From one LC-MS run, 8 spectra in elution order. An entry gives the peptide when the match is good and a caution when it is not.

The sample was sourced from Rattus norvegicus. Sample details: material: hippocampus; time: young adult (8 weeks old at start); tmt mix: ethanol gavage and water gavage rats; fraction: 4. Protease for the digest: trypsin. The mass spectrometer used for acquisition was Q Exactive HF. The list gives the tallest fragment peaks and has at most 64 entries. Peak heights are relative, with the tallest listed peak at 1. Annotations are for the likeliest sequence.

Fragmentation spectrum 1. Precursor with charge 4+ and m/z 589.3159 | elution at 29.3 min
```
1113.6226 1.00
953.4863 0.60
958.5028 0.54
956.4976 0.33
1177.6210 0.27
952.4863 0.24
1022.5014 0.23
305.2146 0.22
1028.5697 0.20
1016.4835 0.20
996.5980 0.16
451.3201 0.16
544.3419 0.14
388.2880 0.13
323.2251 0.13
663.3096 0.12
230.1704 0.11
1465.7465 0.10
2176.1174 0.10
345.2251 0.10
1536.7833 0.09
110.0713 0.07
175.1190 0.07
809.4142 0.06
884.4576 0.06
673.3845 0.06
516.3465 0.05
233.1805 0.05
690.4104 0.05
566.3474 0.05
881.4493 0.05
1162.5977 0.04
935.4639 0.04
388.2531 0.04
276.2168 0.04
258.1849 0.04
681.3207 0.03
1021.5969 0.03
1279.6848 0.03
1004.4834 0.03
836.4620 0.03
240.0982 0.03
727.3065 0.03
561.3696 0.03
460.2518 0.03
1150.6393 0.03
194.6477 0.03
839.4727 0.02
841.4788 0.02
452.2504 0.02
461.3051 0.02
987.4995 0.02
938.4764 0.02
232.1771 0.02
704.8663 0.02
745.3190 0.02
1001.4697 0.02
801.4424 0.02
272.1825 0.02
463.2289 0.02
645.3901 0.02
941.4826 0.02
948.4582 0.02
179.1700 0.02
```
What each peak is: 175.1190: y_1 +R, 345.2251: y_3 +AV, 460.2518: y_4 +D, 1021.5969: y_6 +K[+304.2071]E, 1150.6393: y_7 +E, 1279.6848: y_8 +E, 704.8663: y_9++ +E, 1465.7465: y_10 +G, 1536.7833: y_11 +A, 561.3696: b_2 +QK[+304.2071], 690.4104: b_3 +E, 544.3419: b_2-NH3, 272.1825: b_2-H2O++, 673.3845: b_3-NH3, 801.4424: b_4-NH3, 1177.6210: precursor++, 305.2146: cleaved tag
Leading candidate: QK[+304.2071]EQAGEEEK[+304.2071]EDAVR [0.90]
Chemical formula: C86[13C]14H166N24[15N]4O36
Measured neutral mass: 2353.234 Da

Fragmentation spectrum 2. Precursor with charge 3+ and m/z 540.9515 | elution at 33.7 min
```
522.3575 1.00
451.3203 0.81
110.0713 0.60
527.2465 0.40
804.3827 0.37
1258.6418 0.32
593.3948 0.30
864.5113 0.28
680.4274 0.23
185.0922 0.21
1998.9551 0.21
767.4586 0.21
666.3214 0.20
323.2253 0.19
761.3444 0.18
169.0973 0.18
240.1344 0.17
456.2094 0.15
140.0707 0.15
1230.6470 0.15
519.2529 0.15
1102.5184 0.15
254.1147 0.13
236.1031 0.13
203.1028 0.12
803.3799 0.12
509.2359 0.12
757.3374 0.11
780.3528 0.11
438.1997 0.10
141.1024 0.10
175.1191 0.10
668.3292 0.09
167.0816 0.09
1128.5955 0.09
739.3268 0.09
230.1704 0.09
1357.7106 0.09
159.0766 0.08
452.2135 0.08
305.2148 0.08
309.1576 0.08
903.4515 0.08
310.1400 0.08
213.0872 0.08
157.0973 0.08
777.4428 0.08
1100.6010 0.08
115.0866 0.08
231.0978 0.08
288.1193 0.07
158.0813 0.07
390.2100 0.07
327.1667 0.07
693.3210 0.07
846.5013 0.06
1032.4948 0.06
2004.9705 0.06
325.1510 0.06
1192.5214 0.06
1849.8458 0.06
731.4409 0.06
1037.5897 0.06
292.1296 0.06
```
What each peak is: 451.3203: y_1 +K[+304.2071], 522.3575: y_2 +A, 593.3948: y_3 +A, 680.4274: y_4 +S, 767.4586: y_5 +S, 864.5113: y_6 +P, 231.0978: b_2 +ET, 757.3374: b_8, 846.5013: y_6-H2O, 213.0872: b_2-H2O, 310.1400: b_3-H2O, 452.2135: b_5-H2O, 739.3268: b_8-H2O, 203.1028: a_2, 240.1344: internal PAA, 288.1193: internal ASE, 327.1667: internal PAAS, 456.2094: internal PAASE, 527.2465: internal PAASEA, 305.2148: cleaved tag
Leading candidate: ETPAASEAPSSAAK[+304.2071] [0.99]
Chemical formula: C62[13C]7H114N16[15N]2O26
Measured neutral mass: 1619.833 Da

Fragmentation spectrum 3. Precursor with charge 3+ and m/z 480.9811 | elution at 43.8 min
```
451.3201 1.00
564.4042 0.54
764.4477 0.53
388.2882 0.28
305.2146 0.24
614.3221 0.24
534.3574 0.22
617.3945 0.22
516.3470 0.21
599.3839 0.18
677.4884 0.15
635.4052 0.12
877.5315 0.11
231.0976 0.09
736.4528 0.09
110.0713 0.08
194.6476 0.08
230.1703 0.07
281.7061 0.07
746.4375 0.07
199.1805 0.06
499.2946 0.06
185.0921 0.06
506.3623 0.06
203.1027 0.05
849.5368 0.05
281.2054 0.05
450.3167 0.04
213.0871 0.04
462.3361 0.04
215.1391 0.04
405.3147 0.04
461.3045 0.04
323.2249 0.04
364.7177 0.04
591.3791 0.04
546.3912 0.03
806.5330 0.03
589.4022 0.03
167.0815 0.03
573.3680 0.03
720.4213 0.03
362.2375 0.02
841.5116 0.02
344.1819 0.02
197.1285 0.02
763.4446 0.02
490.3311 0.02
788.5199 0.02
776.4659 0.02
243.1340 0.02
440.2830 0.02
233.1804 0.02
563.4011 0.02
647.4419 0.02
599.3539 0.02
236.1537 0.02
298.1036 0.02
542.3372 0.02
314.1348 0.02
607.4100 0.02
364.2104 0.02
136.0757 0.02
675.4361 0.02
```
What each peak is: 451.3201: y_1 +K[+304.2071], 564.4042: y_2 +I, 677.4884: y_3 +L, 806.5330: y_4 +E, 534.3574: b_2 +K[+304.2071]T, 635.4052: b_3 +T, 764.4477: b_4 +E, 877.5315: b_5 +L, 546.3912: y_2-H2O, 788.5199: y_4-H2O, 516.3470: b_2-H2O, 617.3945: b_3-H2O, 746.4375: b_4-H2O, 405.3147: a_1, 506.3623: a_2, 607.4100: a_3, 736.4528: a_4, 849.5368: a_5, 185.0921: internal TT-H2O, 203.1027: internal TT, 213.0871: internal TE-H2O, 215.1391: internal EL-CO, 231.0976: internal TE, 243.1340: internal EL, 344.1819: internal TEL, 305.2146: cleaved tag
Leading candidate: K[+304.2071]TTELIK[+304.2071] [0.80]; [+304.2071]-KTTELIK[+304.2071] [0.05]
The peaks do not settle the modification site.
Measured neutral mass: 1439.921 Da

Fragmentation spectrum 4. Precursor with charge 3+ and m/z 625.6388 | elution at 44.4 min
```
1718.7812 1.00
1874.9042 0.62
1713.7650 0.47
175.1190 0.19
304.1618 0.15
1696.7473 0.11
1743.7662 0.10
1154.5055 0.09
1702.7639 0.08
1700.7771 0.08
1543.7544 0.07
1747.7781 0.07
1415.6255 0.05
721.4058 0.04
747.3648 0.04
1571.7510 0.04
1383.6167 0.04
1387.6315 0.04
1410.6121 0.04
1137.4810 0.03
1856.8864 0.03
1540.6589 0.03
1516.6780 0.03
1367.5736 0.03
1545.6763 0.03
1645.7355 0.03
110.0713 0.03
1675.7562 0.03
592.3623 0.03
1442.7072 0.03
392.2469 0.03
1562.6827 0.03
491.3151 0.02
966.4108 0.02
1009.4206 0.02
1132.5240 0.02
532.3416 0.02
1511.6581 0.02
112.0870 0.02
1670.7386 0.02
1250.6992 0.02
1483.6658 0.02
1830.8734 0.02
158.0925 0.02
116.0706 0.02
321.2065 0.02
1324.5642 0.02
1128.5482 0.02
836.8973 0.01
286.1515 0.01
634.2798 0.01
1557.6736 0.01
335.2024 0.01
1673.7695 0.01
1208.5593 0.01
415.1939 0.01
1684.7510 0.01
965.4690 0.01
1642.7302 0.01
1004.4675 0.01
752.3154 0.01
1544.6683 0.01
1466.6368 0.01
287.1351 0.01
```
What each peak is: 175.1190: y_1 +R, 304.1618: y_2 +E, 634.2798: y_5 +SNE, 747.3648: y_6 +L, 1004.4675: y_9 +GAE, 1132.5240: y_10 +Q, 1483.6658: y_13 +VTE[+21.9819], 392.2469: b_1 +[+304.2071]-S, 491.3151: b_2 +V, 592.3623: b_3 +T, 1128.5482: b_8, 1442.7072: b_11 +LSN, 1571.7510: b_12 +E, 158.0925: y_1-NH3, 286.1515: y_2-H2O, 287.1351: y_2-NH3, 415.1939: y_3-H2O, 1367.5736: y_12-NH3, 1466.6368: y_13-NH3, 1543.7544: a_12, 1874.9042: precursor, 112.0870: immonium R-NH3
Leading candidate: [+304.2071]-SVTEQGAELSNEER + a sodium ion in place of a proton (+21.982 Da) (site open) [0.90]
Measured neutral mass: 1873.895 Da

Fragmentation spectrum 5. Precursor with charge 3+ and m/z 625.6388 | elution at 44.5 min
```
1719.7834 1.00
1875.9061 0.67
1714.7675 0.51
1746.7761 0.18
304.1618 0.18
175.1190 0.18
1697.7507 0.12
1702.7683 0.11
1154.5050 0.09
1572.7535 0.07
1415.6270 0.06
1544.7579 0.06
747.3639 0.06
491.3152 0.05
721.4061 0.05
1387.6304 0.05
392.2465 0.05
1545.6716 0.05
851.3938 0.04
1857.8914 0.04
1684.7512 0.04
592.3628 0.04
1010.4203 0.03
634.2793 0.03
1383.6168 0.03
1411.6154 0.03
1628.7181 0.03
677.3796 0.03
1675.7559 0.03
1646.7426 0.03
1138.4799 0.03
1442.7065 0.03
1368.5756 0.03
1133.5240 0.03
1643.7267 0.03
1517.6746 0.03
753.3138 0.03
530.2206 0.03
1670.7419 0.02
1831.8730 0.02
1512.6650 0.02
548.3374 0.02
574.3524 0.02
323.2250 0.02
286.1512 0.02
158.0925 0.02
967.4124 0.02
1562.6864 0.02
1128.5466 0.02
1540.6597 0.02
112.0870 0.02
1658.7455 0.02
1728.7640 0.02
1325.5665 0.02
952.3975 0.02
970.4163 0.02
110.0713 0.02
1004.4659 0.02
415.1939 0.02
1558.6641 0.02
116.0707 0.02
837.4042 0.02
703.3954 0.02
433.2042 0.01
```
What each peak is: 175.1190: y_1 +R, 304.1618: y_2 +E, 433.2042: y_3 +E, 634.2793: y_5 +SN, 747.3639: y_6 +L, 1154.5050: y_10, 392.2465: b_1 +[+304.2071]-S, 491.3152: b_2 +V, 592.3628: b_3 +T, 721.4061: b_4 +E, 1128.5466: b_8, 1442.7065: b_11 +LSN, 158.0925: y_1-NH3, 286.1512: y_2-H2O, 415.1939: y_3-H2O, 530.2206: y_4-NH3, 952.3975: y_8-NH3, 574.3524: b_3-H2O, 703.3954: b_4-H2O, 112.0870: immonium R-NH3
Leading candidate: [+304.2071]-SVTEQGAELSNEER, carrying a sodium ion in place of a proton (+21.982 Da) at an undetermined site [0.90]
Measured neutral mass: 1873.895 Da

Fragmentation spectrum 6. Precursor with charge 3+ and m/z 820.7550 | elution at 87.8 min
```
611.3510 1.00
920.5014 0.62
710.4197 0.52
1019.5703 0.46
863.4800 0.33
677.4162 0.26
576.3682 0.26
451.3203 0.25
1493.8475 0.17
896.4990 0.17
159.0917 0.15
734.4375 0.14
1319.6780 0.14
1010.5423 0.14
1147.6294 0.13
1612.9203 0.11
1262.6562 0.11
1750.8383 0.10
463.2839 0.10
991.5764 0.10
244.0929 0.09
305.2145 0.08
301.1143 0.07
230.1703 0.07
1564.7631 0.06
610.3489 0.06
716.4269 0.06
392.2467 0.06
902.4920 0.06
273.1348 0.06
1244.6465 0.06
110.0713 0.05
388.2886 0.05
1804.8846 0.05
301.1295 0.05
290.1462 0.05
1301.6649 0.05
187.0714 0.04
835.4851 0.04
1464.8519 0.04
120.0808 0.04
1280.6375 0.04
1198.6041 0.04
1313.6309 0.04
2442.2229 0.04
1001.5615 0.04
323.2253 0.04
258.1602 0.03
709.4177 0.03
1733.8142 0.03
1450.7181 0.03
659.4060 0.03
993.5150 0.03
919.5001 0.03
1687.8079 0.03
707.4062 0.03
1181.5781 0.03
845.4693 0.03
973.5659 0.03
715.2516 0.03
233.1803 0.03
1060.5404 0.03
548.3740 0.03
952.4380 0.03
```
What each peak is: 451.3203: y_1 +K[+304.2071], 611.3510: y_2 +C[+57.0215], 710.4197: y_3 +V, 896.4990: y_4 +W, 1010.5423: y_5 +N, 1198.6041: y_7 +GM, 1313.6309: y_8 +D, 392.2467: b_1 +[+304.2071]-S, 463.2839: b_2 +A, 576.3682: b_3 +L, 677.4162: b_4 +T, 734.4375: b_5 +G, 863.4800: b_6 +E, 920.5014: b_7 +G, 1019.5703: b_8 +V, 1147.6294: b_9 +Q, 1262.6562: b_10 +D, 1319.6780: b_11 +G, 1450.7181: b_12 +M, 1564.7631: b_13 +N, 1750.8383: b_14 +W, 993.5150: y_5-NH3, 1181.5781: y_7-NH3, 659.4060: b_4-H2O, 716.4269: b_5-H2O, 845.4693: b_6-H2O, 902.4920: b_7-H2O, 1001.5615: b_8-H2O, 1244.6465: b_10-H2O, 1301.6649: b_11-H2O, 1733.8142: b_14-NH3, 548.3740: a_3, 835.4851: a_6, 991.5764: a_8, 187.0714: internal GE, 244.0929: internal QD, 273.1348: internal NW-CO, 301.1143: internal QDG, 301.1295: internal NW, 159.0917: immonium W, 305.2145: cleaved tag
Leading candidate: [+304.2071]-SALTGEGVQDGMNWVC[+57.0215]K[+304.2071] [0.99]
Chemical formula: C93[13C]14H172N24[15N]4O33S2
Measured neutral mass: 2459.243 Da

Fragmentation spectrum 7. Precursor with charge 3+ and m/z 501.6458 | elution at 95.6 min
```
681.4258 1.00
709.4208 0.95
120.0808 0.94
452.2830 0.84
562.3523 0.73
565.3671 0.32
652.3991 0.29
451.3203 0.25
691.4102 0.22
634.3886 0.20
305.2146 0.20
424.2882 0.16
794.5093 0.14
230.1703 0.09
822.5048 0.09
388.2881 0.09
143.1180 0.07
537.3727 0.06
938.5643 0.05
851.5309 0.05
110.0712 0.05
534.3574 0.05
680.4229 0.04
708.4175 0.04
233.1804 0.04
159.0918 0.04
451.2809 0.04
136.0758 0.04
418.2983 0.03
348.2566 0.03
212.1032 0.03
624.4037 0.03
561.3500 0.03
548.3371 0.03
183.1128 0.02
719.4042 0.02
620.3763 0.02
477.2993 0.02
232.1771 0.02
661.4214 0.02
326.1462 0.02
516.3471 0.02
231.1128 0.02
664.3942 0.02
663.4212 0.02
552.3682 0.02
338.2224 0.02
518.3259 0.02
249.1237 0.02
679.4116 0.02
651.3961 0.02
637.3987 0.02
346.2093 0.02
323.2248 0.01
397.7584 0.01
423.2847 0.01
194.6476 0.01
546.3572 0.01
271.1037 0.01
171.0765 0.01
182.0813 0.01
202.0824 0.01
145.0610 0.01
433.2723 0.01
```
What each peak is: 451.3203: y_1 +K[+304.2071], 534.3574: y_2 +T[-18.0106], 681.4258: y_3 +F, 794.5093: y_4 +I, 397.7584: y_4++, 851.5309: y_5 +G, 938.5643: y_6 +S, 452.2830: b_1 +[+304.2071]-F, 565.3671: b_2 +I, 652.3991: b_3 +S, 709.4208: b_4 +G, 822.5048: b_5 +I, 516.3471: y_2-H2O, 663.4212: y_3-H2O, 664.3942: y_3-NH3, 634.3886: b_3-H2O, 691.4102: b_4-H2O, 424.2882: a_1, 537.3727: a_2, 624.4037: a_3, 145.0610: internal SG, 231.1128: internal FT[-18.0106], 120.0808: immonium F, 305.2146: cleaved tag
Leading candidate: [+304.2071]-FISGIFT[-18.0106]K[+304.2071] [0.90]
Chemical formula: C61[13C]14H117N11[15N]4O16
Measured neutral mass: 1501.916 Da

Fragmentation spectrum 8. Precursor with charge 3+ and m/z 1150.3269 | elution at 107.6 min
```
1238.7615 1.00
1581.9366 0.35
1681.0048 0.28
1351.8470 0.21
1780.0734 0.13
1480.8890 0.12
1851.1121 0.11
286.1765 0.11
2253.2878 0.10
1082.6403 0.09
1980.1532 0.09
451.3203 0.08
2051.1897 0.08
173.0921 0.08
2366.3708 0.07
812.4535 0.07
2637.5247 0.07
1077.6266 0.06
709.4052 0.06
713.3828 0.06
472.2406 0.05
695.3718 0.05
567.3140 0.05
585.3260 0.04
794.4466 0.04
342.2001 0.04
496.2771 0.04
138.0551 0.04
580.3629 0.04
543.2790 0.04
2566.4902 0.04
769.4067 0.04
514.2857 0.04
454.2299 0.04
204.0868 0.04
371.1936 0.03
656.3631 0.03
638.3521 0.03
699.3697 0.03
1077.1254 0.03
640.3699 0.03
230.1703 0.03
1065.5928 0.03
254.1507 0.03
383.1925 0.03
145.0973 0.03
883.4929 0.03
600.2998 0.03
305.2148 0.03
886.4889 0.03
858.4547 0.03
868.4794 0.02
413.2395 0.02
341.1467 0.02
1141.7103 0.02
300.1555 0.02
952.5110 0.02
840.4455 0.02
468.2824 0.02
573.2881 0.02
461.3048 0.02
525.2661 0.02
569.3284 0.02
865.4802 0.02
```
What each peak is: 451.3203: y_1 +K[+304.2071], 580.3629: y_2 +E, 709.4052: y_3 +E, 1141.7103: y_4 +K[+304.2071], 1238.7615: y_5 +P, 1351.8470: y_6 +I, 1480.8890: y_7 +E, 1581.9366: y_8 +T, 1681.0048: y_9 +V, 1780.0734: y_10 +V, 1851.1121: y_11 +A, 1980.1532: y_12 +E, 2051.1897: y_13 +A, 2253.2878: y_15 +TT, 2366.3708: y_16 +L, 2566.4902: y_18 +SL, 2637.5247: y_19 +A, 173.0921: b_2 +TA, 286.1765: b_3 +L, 514.2857: b_5 +LD, 585.3260: b_6 +A, 656.3631: b_7 +A, 713.3828: b_8 +G, 812.4535: b_9 +V, 883.4929: b_10 +A, 496.2771: b_5-H2O, 567.3140: b_6-H2O, 638.3521: b_7-H2O, 695.3718: b_8-H2O, 794.4466: b_9-H2O, 865.4802: b_10-H2O, 952.5110: b_11-H2O, 1065.5928: b_12-H2O, 145.0973: a_2, 300.1555: internal LDA, 342.2001: internal LLD, 371.1936: internal LDAA, 413.2395: internal ALLD, 305.2148: cleaved tag
Leading candidate: TALLDAAGVASLLTTAEAVVTEIPK[+304.2071]EEK[+304.2071] [0.99]
Chemical formula: C141[13C]14H264N32[15N]4O50
Measured neutral mass: 3447.959 Da